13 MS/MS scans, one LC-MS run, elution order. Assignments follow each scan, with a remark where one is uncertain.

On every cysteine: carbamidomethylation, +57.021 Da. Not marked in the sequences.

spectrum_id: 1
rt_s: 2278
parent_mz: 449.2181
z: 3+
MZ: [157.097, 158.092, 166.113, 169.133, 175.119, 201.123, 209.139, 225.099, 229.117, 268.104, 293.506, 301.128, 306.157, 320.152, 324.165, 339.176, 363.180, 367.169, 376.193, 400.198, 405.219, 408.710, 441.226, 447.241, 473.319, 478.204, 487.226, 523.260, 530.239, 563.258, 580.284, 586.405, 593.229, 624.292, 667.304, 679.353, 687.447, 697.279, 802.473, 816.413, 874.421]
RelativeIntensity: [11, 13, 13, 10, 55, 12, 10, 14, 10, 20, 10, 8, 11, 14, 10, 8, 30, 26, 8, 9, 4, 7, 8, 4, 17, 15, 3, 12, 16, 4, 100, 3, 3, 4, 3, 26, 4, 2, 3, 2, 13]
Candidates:
1. [Carbamyl]-SHVYHVGFSNR (75%)
Peak identities: 175.119: y1, 376.193: y3, 523.260: y4, 580.284: y5, 679.353: y6, 816.413: y7, 408.710: y7^2, 268.104: b2, 367.169: b3, 530.239: b4, 667.304: b5, 158.092: y1-17, 563.258: y5-17, 400.198: y7-17^2, 339.176: a3, 157.097: internal VG, 301.128: internal YH, 441.226: internal HVGF

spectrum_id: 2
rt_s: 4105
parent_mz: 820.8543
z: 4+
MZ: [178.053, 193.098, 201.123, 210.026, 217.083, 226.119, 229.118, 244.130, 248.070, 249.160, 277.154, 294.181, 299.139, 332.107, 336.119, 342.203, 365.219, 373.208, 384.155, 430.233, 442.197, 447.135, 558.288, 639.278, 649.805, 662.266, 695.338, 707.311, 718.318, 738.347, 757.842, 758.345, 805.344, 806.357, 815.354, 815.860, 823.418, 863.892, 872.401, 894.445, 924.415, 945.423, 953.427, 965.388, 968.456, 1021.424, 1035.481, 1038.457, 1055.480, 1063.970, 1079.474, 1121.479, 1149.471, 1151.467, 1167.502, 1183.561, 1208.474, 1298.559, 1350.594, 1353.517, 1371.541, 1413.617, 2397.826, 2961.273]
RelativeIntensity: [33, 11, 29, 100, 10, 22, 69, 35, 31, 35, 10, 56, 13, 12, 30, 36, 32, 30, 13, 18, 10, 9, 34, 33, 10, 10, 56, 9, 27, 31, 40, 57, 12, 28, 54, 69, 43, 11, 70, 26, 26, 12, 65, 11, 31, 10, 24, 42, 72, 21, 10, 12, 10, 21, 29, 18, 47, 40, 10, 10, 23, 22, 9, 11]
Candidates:
1. EVDKPEIEDVGSDEEDDHD[Dehydrated]HDSACGDKKK (5%)
2. EVDKPEIEDVGSDEED[Dehydrated]DHDHDSACGDKKK (5%)
3. EVDKPEIEDVGSDEEDD[Dehydrated]HDHDSACGDKKK (5%)
4. EVDKPEIEDVGSDEEDDHDHD[Dehydrated]SACGDKKK (5%)
These differ only in where the modification sits.
Peak identities, assuming the first: 805.344: y14^2, 229.118: b2, 1055.480: b9, 649.805: b12^2, 1413.617: b13, 707.311: b13^2, 1353.517: b24^2, 1038.457: b9-17, 201.123: a2

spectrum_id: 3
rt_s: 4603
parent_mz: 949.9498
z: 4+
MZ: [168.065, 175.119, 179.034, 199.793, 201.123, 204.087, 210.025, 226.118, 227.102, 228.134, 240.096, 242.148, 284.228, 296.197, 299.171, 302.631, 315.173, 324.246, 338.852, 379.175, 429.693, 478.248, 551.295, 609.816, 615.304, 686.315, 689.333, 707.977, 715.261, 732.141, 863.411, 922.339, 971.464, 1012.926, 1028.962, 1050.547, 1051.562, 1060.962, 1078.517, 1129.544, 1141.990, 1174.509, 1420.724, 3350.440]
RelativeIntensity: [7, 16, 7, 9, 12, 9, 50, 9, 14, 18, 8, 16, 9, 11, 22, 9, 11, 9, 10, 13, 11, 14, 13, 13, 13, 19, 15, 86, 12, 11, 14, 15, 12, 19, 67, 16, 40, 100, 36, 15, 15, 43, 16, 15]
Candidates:
1. VTIQTELHQPSTLPEPPQEGACSTDSGATFHVGM[Oxidation]R as its M+2 isotope (80%)
2. VTIQTELHQPSTLPEPPQ[Deamidated]EGACSTDSGATFHVGM[Oxidation]R as its M+1 isotope (10%)
The extra dalton could be deamidation or an isotope peak.
Taxon: Salmo salar
Peak identities, assuming the first: 175.119: y1, 379.175: y3, 478.248: y4, 615.304: y5, 863.411: y7, 1078.517: y10, 1060.962: y20^2, 201.123: b2, 1050.547: b9, 1129.544: y11-64, 1028.962: y20-64^2, 296.197: b3-18

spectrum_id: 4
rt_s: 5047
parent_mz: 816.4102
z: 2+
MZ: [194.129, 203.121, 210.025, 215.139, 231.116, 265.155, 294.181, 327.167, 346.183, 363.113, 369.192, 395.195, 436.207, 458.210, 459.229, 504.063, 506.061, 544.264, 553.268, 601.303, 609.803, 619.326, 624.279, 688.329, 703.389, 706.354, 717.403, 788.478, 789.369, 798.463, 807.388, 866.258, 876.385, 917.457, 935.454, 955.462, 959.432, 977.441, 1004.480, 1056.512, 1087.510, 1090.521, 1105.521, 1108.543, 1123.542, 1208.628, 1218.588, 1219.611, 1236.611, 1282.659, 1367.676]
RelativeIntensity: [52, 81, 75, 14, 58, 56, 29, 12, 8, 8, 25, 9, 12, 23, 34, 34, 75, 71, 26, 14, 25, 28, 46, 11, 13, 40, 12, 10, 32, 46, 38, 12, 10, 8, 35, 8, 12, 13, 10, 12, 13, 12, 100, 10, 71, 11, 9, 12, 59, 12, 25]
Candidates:
1. KVGGGYGSTQSTIMVF (90%)
Modified residues: none
Peak identities: 265.155: y2, 619.326: b7, 706.354: b8, 807.388: b9, 935.454: b10, 1123.542: b12, 1236.611: b13, 1367.676: b14, 601.303: b7-18, 688.329: b8-18, 395.195: b9-18^2, 917.457: b10-18, 459.229: b10-18^2, 1004.480: b11-18, 1105.521: b12-18, 553.268: b12-18^2, 1218.588: b13-18, 1219.611: b13-17, 609.803: b13-18^2, 1208.628: a13, 203.121: internal MV-28, 215.139: internal TI, 231.116: internal MV, 346.183: internal TIM

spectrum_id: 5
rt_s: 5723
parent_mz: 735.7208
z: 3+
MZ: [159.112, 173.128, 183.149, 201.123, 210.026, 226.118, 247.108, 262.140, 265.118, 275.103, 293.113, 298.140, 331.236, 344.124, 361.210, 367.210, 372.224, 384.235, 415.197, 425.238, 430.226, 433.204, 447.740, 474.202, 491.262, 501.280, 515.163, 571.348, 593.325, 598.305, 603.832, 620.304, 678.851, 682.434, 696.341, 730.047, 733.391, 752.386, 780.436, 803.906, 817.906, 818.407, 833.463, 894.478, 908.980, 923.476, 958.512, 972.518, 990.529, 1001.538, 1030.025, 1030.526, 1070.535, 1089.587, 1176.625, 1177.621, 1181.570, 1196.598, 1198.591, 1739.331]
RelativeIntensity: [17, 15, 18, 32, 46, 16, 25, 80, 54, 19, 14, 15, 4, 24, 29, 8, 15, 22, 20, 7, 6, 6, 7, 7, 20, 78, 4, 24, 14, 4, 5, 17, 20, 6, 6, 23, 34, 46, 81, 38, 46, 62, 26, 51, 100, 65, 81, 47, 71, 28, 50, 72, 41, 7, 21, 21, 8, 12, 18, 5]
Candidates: not identified

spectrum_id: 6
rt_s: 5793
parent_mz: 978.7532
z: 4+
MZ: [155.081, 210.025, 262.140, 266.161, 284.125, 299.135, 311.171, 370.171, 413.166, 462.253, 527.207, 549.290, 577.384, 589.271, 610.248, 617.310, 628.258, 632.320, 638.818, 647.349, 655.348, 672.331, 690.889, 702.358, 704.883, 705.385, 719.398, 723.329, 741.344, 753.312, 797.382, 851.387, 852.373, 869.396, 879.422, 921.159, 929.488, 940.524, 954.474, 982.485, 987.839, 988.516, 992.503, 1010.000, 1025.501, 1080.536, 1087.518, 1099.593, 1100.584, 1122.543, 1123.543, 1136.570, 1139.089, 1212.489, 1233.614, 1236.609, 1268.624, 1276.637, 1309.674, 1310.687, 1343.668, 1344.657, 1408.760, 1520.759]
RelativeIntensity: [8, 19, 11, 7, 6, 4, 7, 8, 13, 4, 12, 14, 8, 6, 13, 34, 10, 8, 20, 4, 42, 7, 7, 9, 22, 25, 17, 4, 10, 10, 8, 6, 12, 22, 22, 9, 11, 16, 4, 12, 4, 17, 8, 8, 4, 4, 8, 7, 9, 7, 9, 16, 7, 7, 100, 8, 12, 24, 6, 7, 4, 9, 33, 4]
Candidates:
1. HKVLVEFSPSNAVPGEENTLQLSAQPGSLCGLSTVDK as its M+3 isotope (85%)
Modified residues: only the fixed ones; Taxon: Salmo salar
Peak identities: 262.140: y2, 462.253: y4, 549.290: y5, 719.398: y7, 879.422: y8, 992.503: y9, 1136.570: y11, 1233.614: y12, 617.310: y12^2, 266.161: b2, 577.384: b5, 940.524: b8, 1309.674: b12, 655.348: b12^2, 1408.760: b13, 704.883: b13^2, 1139.089: b21^2, 702.358: y7-17, 1343.668: y13-18, 1344.657: y13-17, 672.331: y13-18^2, 1010.000: b19-17^2, 155.081: internal PG, 284.125: internal PGE, 299.135: internal PSN, 370.171: internal PSNA, 413.166: internal PGEE, 527.207: internal PGEEN, 628.258: internal PGEENT, 705.385: b13^2+i, 1310.687: b12+i

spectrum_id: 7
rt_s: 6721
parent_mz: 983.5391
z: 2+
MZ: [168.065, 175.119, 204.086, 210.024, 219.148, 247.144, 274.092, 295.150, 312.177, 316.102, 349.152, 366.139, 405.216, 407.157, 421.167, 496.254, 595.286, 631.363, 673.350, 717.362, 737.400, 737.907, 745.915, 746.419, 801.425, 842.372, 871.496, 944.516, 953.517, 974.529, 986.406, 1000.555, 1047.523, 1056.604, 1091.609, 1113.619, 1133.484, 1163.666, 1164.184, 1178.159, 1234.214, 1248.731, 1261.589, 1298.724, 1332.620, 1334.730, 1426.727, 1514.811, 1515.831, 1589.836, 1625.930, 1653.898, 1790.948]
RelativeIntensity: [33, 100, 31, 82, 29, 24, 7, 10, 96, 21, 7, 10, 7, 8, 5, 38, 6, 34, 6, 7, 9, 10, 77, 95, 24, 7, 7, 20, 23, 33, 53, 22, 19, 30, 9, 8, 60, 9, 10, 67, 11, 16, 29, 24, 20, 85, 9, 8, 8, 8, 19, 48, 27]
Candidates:
1. FVIDRPFLFLIYEHR as its M+1 isotope (85%)
Modified residues: none; Taxon: Salmo salar
Peak identities: 175.119: y1, 312.177: y2, 717.362: y5, 1334.730: y10, 745.915: y11^2, 247.144: b2, 631.363: b5, 1248.731: b10, 1653.898: b13, 1790.948: b14, 295.150: y2-17, 737.400: y11-17^2, 219.148: a2, 974.529: p-17^2, 737.907: y11-17^2+i, 746.419: y11^2+i

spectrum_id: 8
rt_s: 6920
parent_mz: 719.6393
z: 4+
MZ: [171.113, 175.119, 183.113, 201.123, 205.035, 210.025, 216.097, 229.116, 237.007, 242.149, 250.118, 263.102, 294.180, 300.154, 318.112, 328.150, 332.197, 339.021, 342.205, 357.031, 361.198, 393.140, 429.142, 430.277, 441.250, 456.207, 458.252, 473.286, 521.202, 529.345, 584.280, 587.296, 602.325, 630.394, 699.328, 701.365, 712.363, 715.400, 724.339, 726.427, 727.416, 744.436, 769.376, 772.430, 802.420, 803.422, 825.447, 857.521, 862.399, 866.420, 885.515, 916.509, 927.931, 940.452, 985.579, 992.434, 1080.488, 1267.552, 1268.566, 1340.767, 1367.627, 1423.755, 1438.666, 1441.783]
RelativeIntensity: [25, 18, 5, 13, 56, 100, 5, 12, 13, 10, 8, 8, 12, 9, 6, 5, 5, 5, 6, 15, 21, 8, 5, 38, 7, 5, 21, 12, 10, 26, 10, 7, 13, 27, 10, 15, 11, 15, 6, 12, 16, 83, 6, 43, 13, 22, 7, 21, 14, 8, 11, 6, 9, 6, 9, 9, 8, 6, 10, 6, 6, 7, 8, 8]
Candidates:
1. IDLQNDYFAIIKPETQQINTVALAR as its M+1 isotope (95%)
Modified residues: none
Peak identities: 175.119: y1, 430.277: y4, 529.345: y5, 630.394: y6, 744.436: y7, 857.521: y8, 985.579: y9, 229.116: b2, 342.205: b3, 699.328: b6, 862.399: b7, 1080.488: b9, 726.427: y7-18, 727.416: y7-17, 1423.755: y13-17, 992.434: b8-17, 201.123: a2, 328.150: internal PET, 332.197: internal FAI, 393.140: internal NDY, 456.207: internal PETQ, 521.202: internal QNDY

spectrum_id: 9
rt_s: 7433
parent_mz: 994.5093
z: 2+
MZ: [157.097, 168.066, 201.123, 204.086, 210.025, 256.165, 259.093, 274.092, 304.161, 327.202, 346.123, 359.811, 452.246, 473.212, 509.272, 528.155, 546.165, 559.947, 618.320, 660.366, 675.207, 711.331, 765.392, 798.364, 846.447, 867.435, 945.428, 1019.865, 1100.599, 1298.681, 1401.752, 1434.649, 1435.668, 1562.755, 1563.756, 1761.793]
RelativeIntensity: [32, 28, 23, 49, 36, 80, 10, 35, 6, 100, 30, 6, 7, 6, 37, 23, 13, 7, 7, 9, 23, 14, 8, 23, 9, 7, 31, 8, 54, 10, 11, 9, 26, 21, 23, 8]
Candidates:
1. [Carbamyl]-LVAVKDFNLFSSDGYAAK (85%)
Modified residues: carbamylation on the N-terminus
Peak identities: 452.246: y4, 509.272: y5, 711.331: y7, 798.364: y8, 945.428: y9, 473.212: y9^2, 1434.649: y13, 1562.755: y14, 157.097: b1, 256.165: b2, 327.202: b3, 201.123: y2-17, 1563.756: y14+i

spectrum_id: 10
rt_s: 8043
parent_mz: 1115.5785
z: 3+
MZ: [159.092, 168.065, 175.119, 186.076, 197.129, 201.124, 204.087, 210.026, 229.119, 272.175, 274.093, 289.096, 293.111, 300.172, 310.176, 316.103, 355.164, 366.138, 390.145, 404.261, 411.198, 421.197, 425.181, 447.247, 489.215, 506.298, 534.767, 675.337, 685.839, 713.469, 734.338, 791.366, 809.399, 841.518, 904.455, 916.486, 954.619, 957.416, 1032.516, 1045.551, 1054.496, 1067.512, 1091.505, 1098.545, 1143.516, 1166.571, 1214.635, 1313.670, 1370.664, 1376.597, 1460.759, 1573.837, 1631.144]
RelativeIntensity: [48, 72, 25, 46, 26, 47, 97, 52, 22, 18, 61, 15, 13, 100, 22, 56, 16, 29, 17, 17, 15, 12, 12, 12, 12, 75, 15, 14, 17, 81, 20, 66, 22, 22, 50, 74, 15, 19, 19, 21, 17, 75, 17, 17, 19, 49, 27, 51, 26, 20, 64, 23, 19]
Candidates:
1. RDQYLDIYVFGVGNEIFDEDIQPLVTKR as its M+2 isotope (85%)
Modified residues: none; Taxon: Salmo salar
Peak identities: 175.119: y1, 404.261: y3, 713.469: y6, 841.518: y7, 954.619: y8, 1460.759: y12, 1573.837: y13, 791.366: b6, 904.455: b7, 1067.512: b8, 1166.571: b9, 1313.670: b10, 1370.664: b11, 685.839: b11^2

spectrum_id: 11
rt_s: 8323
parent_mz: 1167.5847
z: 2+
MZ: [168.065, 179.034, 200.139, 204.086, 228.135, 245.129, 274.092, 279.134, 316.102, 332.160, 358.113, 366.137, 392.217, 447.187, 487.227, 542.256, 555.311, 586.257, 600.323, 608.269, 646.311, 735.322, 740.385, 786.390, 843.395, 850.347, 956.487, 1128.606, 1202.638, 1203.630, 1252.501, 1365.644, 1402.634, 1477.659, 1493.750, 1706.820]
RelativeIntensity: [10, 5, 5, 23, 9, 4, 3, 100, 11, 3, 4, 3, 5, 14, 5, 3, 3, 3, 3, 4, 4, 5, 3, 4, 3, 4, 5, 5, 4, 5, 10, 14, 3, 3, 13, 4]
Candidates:
1. NLMQIDAGLGQVVATDTSQIPY (90%)
Modified residues: none
Peak identities: 279.134: y2, 392.217: y3, 228.135: b2, 487.227: b4, 600.323: b5, 786.390: b7, 843.395: b8, 956.487: b9, 1493.750: b15-18, 200.139: a2, 245.129: internal LM

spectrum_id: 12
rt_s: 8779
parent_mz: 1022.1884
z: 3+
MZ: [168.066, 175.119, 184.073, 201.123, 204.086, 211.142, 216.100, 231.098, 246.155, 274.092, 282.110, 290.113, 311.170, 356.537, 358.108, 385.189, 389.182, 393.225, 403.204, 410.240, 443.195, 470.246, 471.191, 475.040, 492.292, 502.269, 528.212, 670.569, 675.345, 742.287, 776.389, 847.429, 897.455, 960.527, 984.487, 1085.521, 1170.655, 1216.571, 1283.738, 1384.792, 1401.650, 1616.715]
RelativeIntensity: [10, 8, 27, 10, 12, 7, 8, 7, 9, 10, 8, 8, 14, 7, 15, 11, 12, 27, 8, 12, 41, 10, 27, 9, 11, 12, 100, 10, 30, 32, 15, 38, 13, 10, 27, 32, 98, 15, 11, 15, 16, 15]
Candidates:
1. IQSVYGLFSAPALVGGTGQMTSEFEVFAR as its M+2 isotope (90%)
Modified residues: none; Taxon: Salmo salar
Peak identities: 175.119: y1, 246.155: y2, 393.225: y3, 492.292: y4, 311.170: y5^2, 897.455: y7, 984.487: y8, 1085.521: y9, 1216.571: y10, 1401.650: y12, 1616.715: y15, 410.240: b4-18, 216.100: internal GGT

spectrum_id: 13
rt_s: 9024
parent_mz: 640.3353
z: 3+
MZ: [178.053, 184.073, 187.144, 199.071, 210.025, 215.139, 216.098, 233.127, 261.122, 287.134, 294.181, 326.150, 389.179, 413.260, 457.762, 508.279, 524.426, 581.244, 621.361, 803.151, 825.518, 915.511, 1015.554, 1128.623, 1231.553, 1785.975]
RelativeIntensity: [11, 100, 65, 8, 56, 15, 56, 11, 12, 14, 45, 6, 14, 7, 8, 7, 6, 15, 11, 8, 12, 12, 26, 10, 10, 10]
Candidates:
1. TNAFEDILTHAAELVFK (90%)
Modified residues: none; Taxon: Salmo salar
Peak identities: 294.181: y2, 457.762: y8^2, 1015.554: y9, 508.279: y9^2, 1128.623: y10, 621.361: y11^2, 216.098: b2, 287.134: b3, 199.071: b2-17

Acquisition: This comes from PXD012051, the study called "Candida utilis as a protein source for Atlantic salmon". The sample material stems from Salmo salar. The sample: material: blood plasma. Digestion of the proteins employed trypsin. Source instrument: Q Exactive.